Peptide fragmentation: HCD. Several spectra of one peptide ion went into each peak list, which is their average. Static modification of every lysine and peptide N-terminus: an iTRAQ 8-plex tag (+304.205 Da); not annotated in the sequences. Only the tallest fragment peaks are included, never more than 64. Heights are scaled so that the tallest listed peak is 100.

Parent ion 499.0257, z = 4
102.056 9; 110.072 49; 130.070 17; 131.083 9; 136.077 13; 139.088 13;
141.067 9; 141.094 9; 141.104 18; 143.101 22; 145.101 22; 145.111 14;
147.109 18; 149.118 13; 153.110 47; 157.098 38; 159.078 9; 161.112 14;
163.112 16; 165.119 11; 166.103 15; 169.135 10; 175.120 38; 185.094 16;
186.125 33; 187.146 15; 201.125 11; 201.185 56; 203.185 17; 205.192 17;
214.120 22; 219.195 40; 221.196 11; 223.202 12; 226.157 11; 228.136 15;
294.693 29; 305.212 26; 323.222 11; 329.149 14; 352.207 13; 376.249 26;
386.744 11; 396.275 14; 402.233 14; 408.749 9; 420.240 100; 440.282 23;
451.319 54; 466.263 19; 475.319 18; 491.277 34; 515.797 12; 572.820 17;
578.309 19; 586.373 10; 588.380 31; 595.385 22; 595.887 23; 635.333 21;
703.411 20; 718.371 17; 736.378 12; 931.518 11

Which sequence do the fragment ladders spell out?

Given a precursor m/z of 499.0257 and a charge of 4+, the neutral mass equals 1992.074 Da.

y series, reading in from the C-terminus, initial value water plus a proton (19.018):
y1 451.319: +432.301 = K(+304.21)
y2 588.380: +137.061 = H
y3 703.411: +115.031 = D
y5 931.518: +228.107 = possibly D + L/I, or E + V, or M + P
Last y ion to whole peptide (MH+): 1061.56 = a gap of unknown composition

b ions read from the N-terminal end; the starting point is a proton (1.007):
b1 420.240: +419.233 = D with the terminal +304.21
b2 491.277: +71.037 = A
b3 578.309: +87.032 = S
b4 635.333: +57.024 = G
b5 736.378: +101.045 = T

Across the two ladders, b 736.378 to the complement of y 931.518: 326.19 = a gap of unknown composition

Together the steps give DASGT(326.19 Da)(228.107 Da)DHK, with each open stretch written as its mass.

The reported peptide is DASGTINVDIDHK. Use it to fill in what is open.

INV accounts for the 326.19 gap (calc. 326.195).
DI accounts for the 228.107 gap (calc. 228.111).
Its calculated mass is 1992.074 Da, and the precursor gives 1992.074.

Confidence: secure, 99%
Identified fragments:
* 451.319 = y1
* 588.380 = y2
* 294.693 = y2++
* 703.411 = y3
* 352.207 = y3++
* 408.749 = y4++
* 931.518 = y5
* 466.263 = y5++
* 515.797 = y6++
* 572.820 = y7++
* 420.240 = b1
* 491.277 = b2
* 578.309 = b3
* 635.333 = b4
* 736.378 = b5
* 718.371 = b5-H2O
* 329.149 = int. NVD
* 110.072 = immonium H
* 305.212 = tag ion